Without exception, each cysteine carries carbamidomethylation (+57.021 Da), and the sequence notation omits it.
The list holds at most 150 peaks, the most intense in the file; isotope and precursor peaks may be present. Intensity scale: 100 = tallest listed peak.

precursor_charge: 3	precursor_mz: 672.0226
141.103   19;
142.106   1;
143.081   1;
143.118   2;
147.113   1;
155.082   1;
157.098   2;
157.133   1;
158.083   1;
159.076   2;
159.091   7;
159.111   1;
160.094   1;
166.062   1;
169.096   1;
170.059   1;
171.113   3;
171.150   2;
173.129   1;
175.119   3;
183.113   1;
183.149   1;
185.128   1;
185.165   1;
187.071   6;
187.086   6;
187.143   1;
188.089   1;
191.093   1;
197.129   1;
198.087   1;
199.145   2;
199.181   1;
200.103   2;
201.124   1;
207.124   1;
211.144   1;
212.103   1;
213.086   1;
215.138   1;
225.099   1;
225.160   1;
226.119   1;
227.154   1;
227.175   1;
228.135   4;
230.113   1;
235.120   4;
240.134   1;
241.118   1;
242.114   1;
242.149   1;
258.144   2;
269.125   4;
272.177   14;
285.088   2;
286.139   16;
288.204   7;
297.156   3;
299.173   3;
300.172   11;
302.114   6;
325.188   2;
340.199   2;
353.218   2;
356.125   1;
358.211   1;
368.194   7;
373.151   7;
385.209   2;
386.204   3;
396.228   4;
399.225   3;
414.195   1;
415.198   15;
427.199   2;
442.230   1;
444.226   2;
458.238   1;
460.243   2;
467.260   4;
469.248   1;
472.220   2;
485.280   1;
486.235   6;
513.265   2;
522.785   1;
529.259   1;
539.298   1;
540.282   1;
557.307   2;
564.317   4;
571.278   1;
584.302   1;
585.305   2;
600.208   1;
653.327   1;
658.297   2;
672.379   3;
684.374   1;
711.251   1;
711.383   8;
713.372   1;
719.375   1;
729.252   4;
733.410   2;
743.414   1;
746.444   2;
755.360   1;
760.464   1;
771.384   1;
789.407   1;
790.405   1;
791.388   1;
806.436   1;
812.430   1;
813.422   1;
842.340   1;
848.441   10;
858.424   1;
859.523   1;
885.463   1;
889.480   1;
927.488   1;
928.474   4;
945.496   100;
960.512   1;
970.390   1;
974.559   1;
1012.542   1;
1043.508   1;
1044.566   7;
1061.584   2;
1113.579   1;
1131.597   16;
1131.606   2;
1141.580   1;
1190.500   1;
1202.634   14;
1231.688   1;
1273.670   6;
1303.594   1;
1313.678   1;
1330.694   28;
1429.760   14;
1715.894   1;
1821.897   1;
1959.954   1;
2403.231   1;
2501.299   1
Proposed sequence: LWDAVVGAASVPHFFELR (prob. 99%)
Modified residues: none | Chemical formula: C96H140N24O24 | Error: -0.6 ppm | Share of listed intensity explained: 72% | Protein's organism: Streptomyces rimosus | Precursor neutral mass: 2013.046 Da
Peak identities: 143.08: internal AA, 143.12: internal AV-28, 157.10: internal VG, 159.08: internal AS, 159.09: W immonium, 160.09: W immonium isotope, 171.11: internal AV, 171.15: internal VV-28, 175.12: y1, 187.07: internal DA, 197.13: internal VP, 199.15: internal VV, 200.10: internal GAA, 207.12: internal PH-28, 212.10: internal AAS-18, 228.14: internal VGA, 230.11: internal AAS, 235.12: internal PH, 240.13: internal ASV-18, 258.14: internal ASV, 272.18: a2, 286.14: internal DAV, 288.20: y2, 299.17: internal VGAA, 300.17: b2, 302.11: internal WD, 373.15: internal WDA, 385.21: internal DAVV, 415.20: b3, 458.24: a4, 472.22: internal WDAV, 486.24: b4, 522.79: y8^2+, 529.26: internal PHFF, 557.31: a5, 564.32: y4, 585.31: b5, 658.30: internal PHFFE, 684.37: b6, 711.38: y5, 771.38: internal PHFFEL, 790.41: b15-18^2+, 812.43: b8, 848.44: y6, 927.49: y7-18, 928.47: y7-17, 945.50: y7, 1044.57: y8, 1113.58: y9-18, 1131.60: y9, 1202.63: y10, 1273.67: y11, 1313.68: y12-17, 1330.69: y12, 1429.76: y13

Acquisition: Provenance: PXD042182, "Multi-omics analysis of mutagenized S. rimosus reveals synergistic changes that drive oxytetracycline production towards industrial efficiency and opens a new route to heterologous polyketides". Organism(s): Streptomyces rimosus subsp. rimosus. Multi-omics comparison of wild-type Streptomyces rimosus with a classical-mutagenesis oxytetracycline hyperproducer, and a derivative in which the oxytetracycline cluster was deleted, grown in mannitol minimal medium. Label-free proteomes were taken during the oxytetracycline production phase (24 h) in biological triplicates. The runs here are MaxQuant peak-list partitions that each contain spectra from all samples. Sample conditions: material: cells. Proteins were subjected to digestion with trypsin. Instrument for these spectra: Q Exactive HF. Where isotope peaks gave a fragment's charge, it was converted to its singly charged m/z.